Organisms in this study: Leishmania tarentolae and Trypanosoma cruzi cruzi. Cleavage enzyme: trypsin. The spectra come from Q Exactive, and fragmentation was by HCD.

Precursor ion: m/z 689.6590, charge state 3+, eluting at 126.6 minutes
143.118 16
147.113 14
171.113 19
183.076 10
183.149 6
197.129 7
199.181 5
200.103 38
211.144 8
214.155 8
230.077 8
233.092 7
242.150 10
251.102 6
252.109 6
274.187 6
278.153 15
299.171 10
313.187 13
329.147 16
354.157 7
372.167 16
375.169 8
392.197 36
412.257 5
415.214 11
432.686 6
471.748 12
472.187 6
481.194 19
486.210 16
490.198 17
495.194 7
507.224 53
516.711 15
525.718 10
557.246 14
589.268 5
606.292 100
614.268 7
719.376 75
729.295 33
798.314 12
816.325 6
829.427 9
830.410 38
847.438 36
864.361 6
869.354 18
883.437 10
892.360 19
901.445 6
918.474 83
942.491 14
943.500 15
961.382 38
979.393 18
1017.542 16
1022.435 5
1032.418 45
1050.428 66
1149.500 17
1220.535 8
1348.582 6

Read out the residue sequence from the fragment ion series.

The precursor, m/z 689.6590 with charge state 3+, has neutral mass 2065.955 Da.

y series, C-terminal residue first, counted from water plus a proton (19.018):
y1 147.113: +128.095 = K
y2 278.153: +131.040 = M
y3 392.197: +114.044 = N
y4 507.224: +115.027 = D
y5 606.292: +99.068 = V
y6 719.376: +113.084 = L/I
y7 847.438: +128.062 = Q
y8 918.474: +71.036 = A
y9 1017.542: +99.068 = V
Between the last y ion and the whole peptide (MH+): 1049.42 = a gap (residues unknown)

b-ion ladder, read starting at the N-terminus, from a single proton (1.007):
b? 372.167: +371.160 = a gap (residues unknown)
b? 486.210: +114.043 = N
b? 557.246: +71.036 = A
b? 614.268: +57.022 = G
b? 729.295: +115.027 = D
b? 892.360: +163.065 = Y
b? 979.393: +87.033 = S
b? 1050.428: +71.035 = A
b? 1149.500: +99.072 = V
b? 1220.535: +71.035 = A
b? 1348.582: +128.047 = Q

Combined: <gap 371.160>NAGDYSAVAQLVDNMK. These steps give only the mass of each gap. Each L may be isoleucine.

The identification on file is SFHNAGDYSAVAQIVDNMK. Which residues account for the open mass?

371.160: SFH, 371.159 by calculation
Peptide mass: 2065.953 Da (calculated).

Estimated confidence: very high
Marked peaks: [(606.292, "y5"), (918.474, "y8"), (719.376, "y6"), (1050.428, "b10"), (507.224, "y4"), (1032.418, "b10-H2O"), (830.410, "y7-NH3"), (961.382, "b9-H2O"), (200.103, "int(AQ)"), (847.438, "y7"), (392.197, "y3"), (729.295, "b7"), (892.360, "b8"), (171.113, "int(AV)"), (481.194, "b9-H2O++"), (979.393, "b9"), (490.198, "b9++"), (1149.500, "b11"), (329.147, "int(VDN)"), (1017.542, "y9"), (486.210, "b4"), (372.167, "b3"), (143.118, "int(AV-CO)"), (516.711, "b10-H2O++"), (278.153, "y2"), (557.246, "b5"), (147.113, "y1"), (313.187, "int(AQI)"), (415.214, "y7-H2O++"), (299.171, "int(VAQ)"), (525.718, "b10++"), (242.150, "int(QI)"), (829.427, "y7-H2O"), (375.169, "y3-NH3"), (1220.535, "b12"), (230.077, "int(DN)"), (214.155, "int(QI-CO)"), (614.268, "b6"), (354.157, "b3-H2O"), (233.092, "int(YS-H2O)"), (251.102, "int(YS)"), (1348.582, "b13"), (252.109, "int(HN)"), (864.361, "a8"), (901.445, "y8-NH3"), (412.257, "int(VAQI)"), (1022.435, "a10"), (589.268, "y5-NH3")]